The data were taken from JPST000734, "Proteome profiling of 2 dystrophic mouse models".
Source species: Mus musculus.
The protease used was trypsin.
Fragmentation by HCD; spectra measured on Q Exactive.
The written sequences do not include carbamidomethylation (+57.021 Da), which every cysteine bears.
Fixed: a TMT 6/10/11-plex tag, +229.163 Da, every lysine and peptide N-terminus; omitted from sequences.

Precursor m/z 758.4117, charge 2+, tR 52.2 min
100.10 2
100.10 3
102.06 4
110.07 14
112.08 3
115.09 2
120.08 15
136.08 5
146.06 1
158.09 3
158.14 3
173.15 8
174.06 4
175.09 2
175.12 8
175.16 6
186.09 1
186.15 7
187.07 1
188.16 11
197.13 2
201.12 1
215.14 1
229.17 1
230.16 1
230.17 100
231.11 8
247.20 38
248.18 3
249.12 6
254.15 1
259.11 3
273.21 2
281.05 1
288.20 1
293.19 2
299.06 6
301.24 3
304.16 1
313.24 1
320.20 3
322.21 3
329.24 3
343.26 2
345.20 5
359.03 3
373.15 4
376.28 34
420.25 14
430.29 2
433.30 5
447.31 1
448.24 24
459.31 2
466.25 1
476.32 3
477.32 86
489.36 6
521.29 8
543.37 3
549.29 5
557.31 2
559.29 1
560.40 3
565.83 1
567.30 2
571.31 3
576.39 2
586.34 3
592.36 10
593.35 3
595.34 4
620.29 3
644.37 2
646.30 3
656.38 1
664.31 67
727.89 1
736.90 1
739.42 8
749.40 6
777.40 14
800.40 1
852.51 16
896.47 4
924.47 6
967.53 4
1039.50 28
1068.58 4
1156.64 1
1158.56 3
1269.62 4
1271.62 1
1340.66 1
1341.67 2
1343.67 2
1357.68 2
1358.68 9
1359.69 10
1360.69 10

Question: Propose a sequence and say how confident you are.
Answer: W(diox)TDLFDTK 90%

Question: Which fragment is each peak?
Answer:
m/z 120.08: Imm-F
m/z 230.17: intact tag
m/z 376.28: y_1
m/z 420.25: a_1
m/z 448.24: b_1
m/z 459.31: y_2-18
m/z 477.32: y_2
m/z 521.29: a_2
m/z 549.29: b_2
m/z 592.36: y_3
m/z 646.30: b_3-18
m/z 664.31: b_3
m/z 739.42: y_4
m/z 749.40: precursor-18^2
m/z 777.40: b_4
m/z 852.51: y_5
m/z 896.47: a_5
m/z 924.47: b_5
m/z 967.53: y_6
m/z 1039.50: b_6
m/z 1068.58: y_7

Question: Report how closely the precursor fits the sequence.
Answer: Compared with the calculated m/z (758.4084), the error amounts to +4.3 ppm.

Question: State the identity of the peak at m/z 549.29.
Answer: m/z 549.29, ion b_2, the first 2 residues (WT), charge 1+.